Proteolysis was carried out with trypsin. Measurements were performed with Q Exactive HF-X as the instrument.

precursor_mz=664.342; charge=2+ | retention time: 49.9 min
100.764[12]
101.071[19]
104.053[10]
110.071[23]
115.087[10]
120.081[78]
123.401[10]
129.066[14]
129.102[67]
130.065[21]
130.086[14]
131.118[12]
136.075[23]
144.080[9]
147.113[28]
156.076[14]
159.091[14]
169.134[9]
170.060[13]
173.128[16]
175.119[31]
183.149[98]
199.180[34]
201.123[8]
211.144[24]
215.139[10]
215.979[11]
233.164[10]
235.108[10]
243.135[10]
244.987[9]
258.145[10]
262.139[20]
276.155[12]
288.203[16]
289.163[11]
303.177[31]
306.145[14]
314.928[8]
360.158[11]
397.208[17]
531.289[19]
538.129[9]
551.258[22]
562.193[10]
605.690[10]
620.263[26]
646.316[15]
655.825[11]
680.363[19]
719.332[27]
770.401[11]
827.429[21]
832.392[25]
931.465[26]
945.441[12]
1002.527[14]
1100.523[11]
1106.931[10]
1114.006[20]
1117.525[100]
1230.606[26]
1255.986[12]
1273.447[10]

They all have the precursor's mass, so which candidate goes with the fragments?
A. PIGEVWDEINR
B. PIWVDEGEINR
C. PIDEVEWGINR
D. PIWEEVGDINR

A, which is PIGEVWDEINR. Matched b and y ions by option: 10 for A, 8 for B, 5 for C and 6 for D.

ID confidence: fairly high, 90%
Labelled peaks: imm. W at 159.091, y1 at 175.119, a2 at 183.149, b2 at 211.144, y2 at 289.163, b4 at 397.208, y4 at 531.289, y5 at 646.316, precursor-17^2+ at 655.825, y6 at 832.392, y7 at 931.465, y9 at 1117.525, y10 at 1230.606